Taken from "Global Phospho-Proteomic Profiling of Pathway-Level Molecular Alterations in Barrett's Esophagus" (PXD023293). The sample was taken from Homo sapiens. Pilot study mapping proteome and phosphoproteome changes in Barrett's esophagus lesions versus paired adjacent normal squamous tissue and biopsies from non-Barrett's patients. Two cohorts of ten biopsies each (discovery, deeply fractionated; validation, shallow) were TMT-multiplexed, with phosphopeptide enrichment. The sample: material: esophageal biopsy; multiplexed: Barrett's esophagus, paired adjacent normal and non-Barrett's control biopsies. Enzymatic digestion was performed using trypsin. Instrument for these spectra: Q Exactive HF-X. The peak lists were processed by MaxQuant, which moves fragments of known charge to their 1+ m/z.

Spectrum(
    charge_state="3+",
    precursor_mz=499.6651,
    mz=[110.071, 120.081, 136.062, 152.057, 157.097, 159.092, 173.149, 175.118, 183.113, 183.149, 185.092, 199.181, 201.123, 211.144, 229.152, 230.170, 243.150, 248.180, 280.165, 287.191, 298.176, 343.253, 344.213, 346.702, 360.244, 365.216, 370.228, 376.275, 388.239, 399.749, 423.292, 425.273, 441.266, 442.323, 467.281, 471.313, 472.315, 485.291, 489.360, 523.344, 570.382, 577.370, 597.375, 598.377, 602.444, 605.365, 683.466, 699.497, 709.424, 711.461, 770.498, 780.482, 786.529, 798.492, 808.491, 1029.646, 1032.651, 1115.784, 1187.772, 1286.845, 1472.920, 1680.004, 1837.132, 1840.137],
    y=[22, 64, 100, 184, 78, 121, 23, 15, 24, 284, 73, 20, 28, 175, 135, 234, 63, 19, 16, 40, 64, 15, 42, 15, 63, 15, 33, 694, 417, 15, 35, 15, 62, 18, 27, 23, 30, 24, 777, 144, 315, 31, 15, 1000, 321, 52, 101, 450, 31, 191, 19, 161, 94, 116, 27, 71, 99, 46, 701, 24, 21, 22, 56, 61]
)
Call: (tmt)-GTPLISPLIK(tmt)
Reliability: 99%
Other possibilities: n/a
Molecular formula: C65[13C]8H127N13[15N]2O17
Calculated mass: 1495.9743 Da
Explained intensity: 71%
Backbone bonds with an ion: 9 of 9
Protein: Fatty acid synthase (FASN, P49327)
Taxon: Homo sapiens
Neutral mass: 1495.973 Da
Residues the ladder does not order: none
Assigned peaks: 598.377 b4+; 489.360 y2+; 376.275 y1+; 699.497 y4+; 388.239 b2+; 602.444 y3+; 570.382 a4+; 183.149 int. PL-CO; 230.170 intact tag; 711.461 b5+; 211.144 int. PL; 780.482 b6-H2O+; 798.492 b6+; 683.466 a5+; 786.529 y5+; 157.097 int. SP-CO; 185.092 int. SP; 298.176 int. ISP; 360.244 a2+; 287.191 b1+; 370.228 b2-H2O+; 201.123 int. IS; 467.281 b3-H2O+; 485.291 b3+; 183.113 int. IS-H2O; 770.498 a6+; 280.165 int. ISP-H2O; 425.273 int. TPLI